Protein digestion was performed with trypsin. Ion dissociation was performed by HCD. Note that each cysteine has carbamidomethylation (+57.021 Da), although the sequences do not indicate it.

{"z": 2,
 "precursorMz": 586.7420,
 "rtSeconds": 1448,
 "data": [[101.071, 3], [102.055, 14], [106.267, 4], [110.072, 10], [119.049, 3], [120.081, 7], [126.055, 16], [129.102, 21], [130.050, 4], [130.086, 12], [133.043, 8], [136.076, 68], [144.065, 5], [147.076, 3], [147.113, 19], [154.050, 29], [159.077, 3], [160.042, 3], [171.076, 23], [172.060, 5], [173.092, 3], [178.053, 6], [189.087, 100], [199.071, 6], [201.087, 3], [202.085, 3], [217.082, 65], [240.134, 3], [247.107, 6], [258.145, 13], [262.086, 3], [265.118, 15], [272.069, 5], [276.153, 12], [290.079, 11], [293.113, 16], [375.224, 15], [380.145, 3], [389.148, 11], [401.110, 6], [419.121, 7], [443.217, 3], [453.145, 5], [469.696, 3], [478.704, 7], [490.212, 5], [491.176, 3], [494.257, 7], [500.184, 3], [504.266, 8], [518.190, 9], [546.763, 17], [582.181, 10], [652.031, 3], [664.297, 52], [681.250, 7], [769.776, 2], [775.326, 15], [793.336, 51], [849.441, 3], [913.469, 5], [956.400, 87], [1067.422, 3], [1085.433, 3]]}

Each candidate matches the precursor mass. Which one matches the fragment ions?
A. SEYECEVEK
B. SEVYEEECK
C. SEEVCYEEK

Answer A: SEYECEVEK.

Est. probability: 99%
Peak assignments:
147.113,y1
276.153,y2
375.224,y3
504.266,y4
664.297,y5
793.336,y6
956.400,y7
478.704,y7^2
1085.433,y8
217.082,b2
380.145,b3
129.102,y1-H2O
130.086,y1-NH3
258.145,y2-H2O
775.326,y6-H2O
469.696,y7-H2O^2
199.071,b2-H2O
491.176,b4-H2O
189.087,a2
262.086,int EC-CO
265.118,int EY-CO
272.069,int EC-H2O
290.079,int EC
293.113,int EY
389.148,int CEV
401.110,int ECE-H2O
419.121,int ECE
453.145,int YEC
518.190,int ECEV
102.055,imm E
133.043,imm C(cam)
136.076,imm Y